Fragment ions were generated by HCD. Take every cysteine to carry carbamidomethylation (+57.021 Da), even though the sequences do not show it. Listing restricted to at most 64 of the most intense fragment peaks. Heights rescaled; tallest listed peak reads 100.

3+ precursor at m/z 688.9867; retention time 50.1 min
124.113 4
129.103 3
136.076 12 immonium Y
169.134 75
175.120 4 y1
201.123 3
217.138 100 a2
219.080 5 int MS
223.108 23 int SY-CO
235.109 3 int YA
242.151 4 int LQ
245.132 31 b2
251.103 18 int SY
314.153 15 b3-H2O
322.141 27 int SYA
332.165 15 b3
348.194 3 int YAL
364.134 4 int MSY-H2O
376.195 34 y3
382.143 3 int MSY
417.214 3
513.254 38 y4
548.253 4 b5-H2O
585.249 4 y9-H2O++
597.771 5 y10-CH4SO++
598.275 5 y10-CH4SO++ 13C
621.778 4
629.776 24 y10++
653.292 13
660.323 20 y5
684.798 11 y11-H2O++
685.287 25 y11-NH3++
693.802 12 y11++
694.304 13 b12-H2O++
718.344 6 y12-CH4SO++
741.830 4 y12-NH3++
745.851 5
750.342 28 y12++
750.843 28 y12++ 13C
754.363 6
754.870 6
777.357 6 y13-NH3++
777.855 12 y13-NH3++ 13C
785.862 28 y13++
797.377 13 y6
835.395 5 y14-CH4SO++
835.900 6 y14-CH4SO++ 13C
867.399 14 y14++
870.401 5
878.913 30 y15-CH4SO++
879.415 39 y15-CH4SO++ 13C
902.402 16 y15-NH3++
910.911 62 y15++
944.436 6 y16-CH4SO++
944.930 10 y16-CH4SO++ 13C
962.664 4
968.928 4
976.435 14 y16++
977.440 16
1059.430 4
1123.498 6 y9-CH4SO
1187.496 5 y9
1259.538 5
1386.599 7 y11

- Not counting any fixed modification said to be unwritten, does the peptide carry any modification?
  Yes, report oxidation on M10.

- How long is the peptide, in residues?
  Its length is 17 residues.

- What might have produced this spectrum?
  IMSYALQAEM[+15.9949]NHFHSNR 0.99

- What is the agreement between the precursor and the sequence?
  The theoretical m/z is 688.9841, which gives an error of +3.7 ppm.

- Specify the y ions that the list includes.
  y1, y3, y4, y5, y6, y9, y10, y11, y12, y13, y14, y15 and y16.